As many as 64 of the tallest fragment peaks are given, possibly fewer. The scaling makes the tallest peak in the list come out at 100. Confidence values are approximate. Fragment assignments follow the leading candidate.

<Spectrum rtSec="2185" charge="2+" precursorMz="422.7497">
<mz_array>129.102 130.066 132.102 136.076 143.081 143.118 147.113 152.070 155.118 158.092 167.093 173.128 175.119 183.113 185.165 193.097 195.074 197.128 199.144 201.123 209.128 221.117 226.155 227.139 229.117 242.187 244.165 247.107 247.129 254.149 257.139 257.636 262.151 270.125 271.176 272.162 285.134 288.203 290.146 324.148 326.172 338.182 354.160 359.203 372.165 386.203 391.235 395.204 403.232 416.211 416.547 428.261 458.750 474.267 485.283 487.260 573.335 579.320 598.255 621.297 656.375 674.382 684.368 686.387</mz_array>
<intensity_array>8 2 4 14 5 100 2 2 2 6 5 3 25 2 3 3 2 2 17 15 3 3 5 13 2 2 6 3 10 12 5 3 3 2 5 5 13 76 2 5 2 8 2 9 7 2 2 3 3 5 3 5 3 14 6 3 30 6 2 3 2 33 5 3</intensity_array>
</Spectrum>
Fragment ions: [(175.12, "y_1"), (288.20, "y_2"), (403.23, "y_3"), (474.27, "y_4"), (573.34, "y_5"), (674.38, "y_6"), (272.16, "b_2"), (158.09, "y_1-NH3"), (271.18, "y_2-NH3"), (386.20, "y_3-NH3"), (656.38, "y_6-H2O"), (254.15, "b_2-H2O"), (143.12, "a_1"), (244.17, "a_2"), (173.13, "int. TV-CO"), (183.11, "int. TV-H2O"), (201.12, "int. TV"), (229.12, "int. DI")]
Best match: [+57.0215]-LTVADIR, 0.90
Calculated mass: 843.4814 Da
Bonds covered: 6 of 6
Order not shown by the fragments: none

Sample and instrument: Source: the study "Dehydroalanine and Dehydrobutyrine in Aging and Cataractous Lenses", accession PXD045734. This one is from Homo sapiens. Lens regions homogenized and split into water-soluble, urea-soluble and urea-insoluble fractions; reduced, alkylated, trypsin-digested, STAGE-tip cleaned; nanoLC C18 90-min gradient, Q Exactive Plus, data-dependent HCD MS/MS. Sample conditions: material: lens fiber cells; extract: urea-insoluble fraction; lens region: cortex. Peptides were generated by digestion with trypsin. The data were collected using HCD fragmentation.